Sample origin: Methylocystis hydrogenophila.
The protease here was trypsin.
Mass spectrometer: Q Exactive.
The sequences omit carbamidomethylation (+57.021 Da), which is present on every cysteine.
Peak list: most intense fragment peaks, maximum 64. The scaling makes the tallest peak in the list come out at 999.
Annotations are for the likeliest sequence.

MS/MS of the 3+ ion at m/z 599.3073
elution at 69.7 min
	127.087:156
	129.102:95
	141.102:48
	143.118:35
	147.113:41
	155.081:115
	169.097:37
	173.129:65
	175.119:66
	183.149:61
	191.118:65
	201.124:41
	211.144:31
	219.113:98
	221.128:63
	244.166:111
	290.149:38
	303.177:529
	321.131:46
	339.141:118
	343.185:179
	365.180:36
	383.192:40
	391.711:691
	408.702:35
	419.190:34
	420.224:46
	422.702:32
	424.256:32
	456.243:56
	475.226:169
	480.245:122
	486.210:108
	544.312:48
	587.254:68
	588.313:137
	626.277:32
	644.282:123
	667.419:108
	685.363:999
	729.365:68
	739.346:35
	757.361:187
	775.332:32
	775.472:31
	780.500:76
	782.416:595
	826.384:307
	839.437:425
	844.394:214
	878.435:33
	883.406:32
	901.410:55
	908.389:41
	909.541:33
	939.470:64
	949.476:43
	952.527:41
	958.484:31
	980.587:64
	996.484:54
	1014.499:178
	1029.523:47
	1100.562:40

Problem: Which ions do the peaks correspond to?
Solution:
- int(GP-CO), 127.087
- int(GP), 155.081
- int(LS-CO), 173.129
- y1, 175.119
- int(PL-CO), 183.149
- int(LS), 201.124
- int(PL), 211.144
- y2, 303.177
- b3-H2O, 321.131
- b3, 339.141
- y6++, 343.185
- int(PLGD), 383.192
- y7++, 391.711
- y8++, 420.224
- b8++, 422.702
- y4, 475.226
- int(PPLGD), 480.245
- b4, 486.210
- b5, 587.254
- y5, 588.313
- b6, 644.282
- y6, 685.363
- a7, 729.365
- b7-H2O, 739.346
- b7, 757.361
- y7, 782.416
- b8-H2O, 826.384
- y8, 839.437
- b8, 844.394
- b9-H2O, 939.470
- y9, 952.527
- b10-H2O, 996.484
- b10, 1014.499

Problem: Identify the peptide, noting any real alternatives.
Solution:
  SNHFTGLSLGPPLGDQR: 0.99

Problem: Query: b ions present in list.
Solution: b3, b4, b5, b6, b7, b8 and b10.

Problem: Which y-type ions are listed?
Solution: y1, y2, y4, y5, y6, y7, y8 and y9.

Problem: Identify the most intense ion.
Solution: The annotation at m/z 685.363 is y6, which stands for the last 6 residues (PLGDQR), charge 1+.

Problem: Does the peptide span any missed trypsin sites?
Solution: No site was missed.